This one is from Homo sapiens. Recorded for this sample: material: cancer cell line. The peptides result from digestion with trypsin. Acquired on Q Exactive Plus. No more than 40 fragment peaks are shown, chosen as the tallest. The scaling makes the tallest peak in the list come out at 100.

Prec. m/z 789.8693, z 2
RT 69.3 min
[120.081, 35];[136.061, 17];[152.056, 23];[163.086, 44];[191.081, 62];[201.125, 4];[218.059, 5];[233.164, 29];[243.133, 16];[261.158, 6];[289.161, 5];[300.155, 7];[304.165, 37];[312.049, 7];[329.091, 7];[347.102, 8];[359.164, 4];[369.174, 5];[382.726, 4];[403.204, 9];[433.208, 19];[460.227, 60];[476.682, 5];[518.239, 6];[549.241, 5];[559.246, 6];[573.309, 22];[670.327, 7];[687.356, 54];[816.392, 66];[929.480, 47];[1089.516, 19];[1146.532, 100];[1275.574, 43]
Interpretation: [+43.0058]-FIEGC[+57.0215]LENLGNNR
ID confidence: probable
Other contenders: none
Modified residues: carbamylation on the N-terminus and carbamidomethylation on C5; Elemental formula: C65H103N21O23S; Calculated mass: 1577.7256 Da; Mass error: -1.0 ppm; Share of listed intensity explained: 85%; Backbone bonds with an ion: 11 of 12; Protein match: Ubiquitin carboxyl-terminal hydrolase 34 (USP34, Q70CQ2); Protein positions: 903-915; Species: Homo sapiens
Labelled peaks:
  1146.532 y10
  816.392 y7
  191.081 b1
  460.227 y4
  687.356 y6
  929.480 y8
  163.086 a1
  1275.574 y11
  304.165 b2
  120.081 imm F
  573.309 y5
  433.208 b3
  1089.516 y9
  243.133 IE internal
  403.204 y3
  347.102 EGC[+57.0215] internal
  300.155 IEG internal
  670.327 y6-NH3
  329.091 EGC[+57.0215]-H2O internal
  289.161 y2
  218.059 GC[+57.0215] internal